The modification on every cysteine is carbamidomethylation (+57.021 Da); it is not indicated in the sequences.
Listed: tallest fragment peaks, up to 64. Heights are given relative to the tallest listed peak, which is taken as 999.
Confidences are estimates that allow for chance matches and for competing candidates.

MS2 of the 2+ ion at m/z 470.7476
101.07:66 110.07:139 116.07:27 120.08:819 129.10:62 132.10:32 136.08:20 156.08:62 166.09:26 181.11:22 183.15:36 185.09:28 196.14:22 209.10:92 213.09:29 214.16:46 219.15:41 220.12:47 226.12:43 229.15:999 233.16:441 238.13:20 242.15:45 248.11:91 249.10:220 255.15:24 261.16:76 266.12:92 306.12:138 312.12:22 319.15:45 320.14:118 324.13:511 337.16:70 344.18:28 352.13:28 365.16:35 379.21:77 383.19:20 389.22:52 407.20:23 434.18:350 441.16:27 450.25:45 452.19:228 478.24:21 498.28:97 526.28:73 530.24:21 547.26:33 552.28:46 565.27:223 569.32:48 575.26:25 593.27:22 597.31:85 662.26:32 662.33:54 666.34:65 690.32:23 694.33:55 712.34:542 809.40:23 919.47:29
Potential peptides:
- FLQHADPL: very high
PTMs: none | Elemental formula: C44H65N11O12 | Monoisotopic mass: 939.4814 Da | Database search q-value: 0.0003 | Species: Caenorhabditis elegans
Explained peaks:
101.07,immonium Q
110.07,immonium H
120.08,immonium F
132.10,y1+
181.11,int(HA-CO)
185.09,int(DP-CO)
209.10,int(HA)
213.09,int(DP)
214.16,int(LQ-CO)
229.15,y2+
233.16,a2+
238.13,int(QH-CO)
242.15,int(LQ)
261.16,b2+
266.12,int(QH)
324.13,int(HAD)
337.16,int(QHA)
344.18,y3+
379.21,int(LQH)
389.22,b3+
450.25,int(LQHA)
452.19,int(QHAD)
498.28,a4+
526.28,b4+
552.28,y5+
569.32,a5+
597.31,b5+
662.33,y6-H2O+
694.33,b6-H2O+
712.34,b6+
809.40,b7+

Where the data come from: Derived from Caenorhabditis elegans. Conditions of this sample: strain: syp-4::ha(ie29); gfp::cosa-1(meIs8); genotype: HA-tagged SYP-4, GFP-tagged COSA-1; material: meiotic nuclei from germline; time: young adult (48 hours after L1); medium: peptone-enriched nematode growth medium with E. coli OP50; treatment: bait: anti-HA antibody (SYP-4::HA); extract: anti-HA immunoprecipitation, in-gel digestion. Digest: chymotrypsin.